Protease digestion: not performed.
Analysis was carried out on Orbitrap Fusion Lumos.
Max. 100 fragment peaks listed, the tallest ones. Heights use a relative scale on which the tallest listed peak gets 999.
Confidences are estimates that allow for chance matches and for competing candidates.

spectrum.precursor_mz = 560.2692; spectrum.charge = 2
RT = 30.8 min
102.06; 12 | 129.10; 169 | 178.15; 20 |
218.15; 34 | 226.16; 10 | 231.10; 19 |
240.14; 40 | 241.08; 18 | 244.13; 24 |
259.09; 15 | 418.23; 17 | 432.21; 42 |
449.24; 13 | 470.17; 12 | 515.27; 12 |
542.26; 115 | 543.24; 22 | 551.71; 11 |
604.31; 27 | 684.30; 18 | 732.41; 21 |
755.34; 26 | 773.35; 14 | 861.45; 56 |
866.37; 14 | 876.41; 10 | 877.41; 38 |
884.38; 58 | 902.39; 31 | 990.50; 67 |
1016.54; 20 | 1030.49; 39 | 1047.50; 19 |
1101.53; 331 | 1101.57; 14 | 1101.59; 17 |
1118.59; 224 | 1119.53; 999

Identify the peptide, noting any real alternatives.
  EEEKWAEKA (confident)

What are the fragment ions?
1119.53  prec
990.50  y8
884.38  b7-H2O
861.45  y7
1030.49  b8
218.15  y2
902.39  b7
604.31  y5
755.34  b6-H2O
732.41  y6
231.10  a2
684.30  b5-H2O
241.08  b2-H2O
418.23  y4
259.09  b2
773.35  b6
102.06  a1

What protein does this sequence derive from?
Mothers against decapentaplegic homolog 5 (SMAD5, Q99717), residues 26 to 34; the same sequence is also encoded elsewhere (other genes: 2).

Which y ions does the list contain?
y2, y4, y5, y6, y7 and y8.

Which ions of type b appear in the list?
b2, b6, b7 and b8.

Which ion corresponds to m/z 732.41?
The ion y6 accounts for m/z 732.41: the last 6 residues (KWAEKA), charge 1+.